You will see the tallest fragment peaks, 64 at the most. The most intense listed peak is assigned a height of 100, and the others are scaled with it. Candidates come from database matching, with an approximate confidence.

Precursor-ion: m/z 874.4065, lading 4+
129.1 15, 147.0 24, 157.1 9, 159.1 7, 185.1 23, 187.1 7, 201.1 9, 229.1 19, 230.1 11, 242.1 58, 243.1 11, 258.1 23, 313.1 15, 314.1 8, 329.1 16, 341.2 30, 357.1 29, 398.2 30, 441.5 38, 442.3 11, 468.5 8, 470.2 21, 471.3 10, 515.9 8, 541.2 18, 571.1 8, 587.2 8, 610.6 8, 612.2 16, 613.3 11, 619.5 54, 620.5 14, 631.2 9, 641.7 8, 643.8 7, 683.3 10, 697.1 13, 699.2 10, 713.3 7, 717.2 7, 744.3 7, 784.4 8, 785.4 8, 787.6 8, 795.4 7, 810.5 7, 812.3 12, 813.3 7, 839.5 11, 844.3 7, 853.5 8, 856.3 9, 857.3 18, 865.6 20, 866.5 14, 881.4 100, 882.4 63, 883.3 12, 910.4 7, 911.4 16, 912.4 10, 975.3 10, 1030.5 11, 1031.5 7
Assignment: [Acetyl]-AAGVEAAAEVAATEPKM[Oxidation]EEESGAPC[Carbamidomethyl]VPSGNGAPGPK 0.90
Mods: acetylation on the N-terminus, oxidation on M17 and carbamidomethylation on C25
Theoretical neutral mass: 3493.5977 Da
Precursor error: -0.2 ppm
Explained intensity: 56%
Bonds covered: 14 of 35
Source protein: Heterogeneous nuclear ribonucleoprotein M (Hnrnpm, Q9D0E1)
Protein positions: 2-37
Neutral mass: 3493.597 Da
Order taken from the database: A1-A2, A11-A23, P24-V26, S28-A32, P33-P35
Explained peaks:
y1-H2O: 129.1
y1: 147.0
a2: 157.1
b2: 185.1
b3: 242.1
a4: 313.1
b4: 341.2
y4: 398.2
y10++: 441.5
b5: 470.2
b6: 541.2
b7: 612.2
y13++: 619.5
b8: 683.3
y9: 784.4
b9: 812.3
b9 13C: 813.3
y10: 881.4
y10 13C: 882.4
b10: 911.4
b10 13C: 912.4

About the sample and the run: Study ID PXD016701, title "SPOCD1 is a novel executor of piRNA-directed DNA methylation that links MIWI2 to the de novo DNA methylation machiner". Biological source: Mus musculus. The sample: material: foetal testis; time: embryonic day 16.5; genotype: Spocd1 HA-tagged (Spocd1HA/+); treatment: benzonase; extract: anti-HA immunoprecipitation. Cleavage enzyme: trypsin. The instrument was Orbitrap Fusion Lumos, and the fragmentation method was HCD. Fragments were measured at unit resolution, so match them within 0.5 m/z.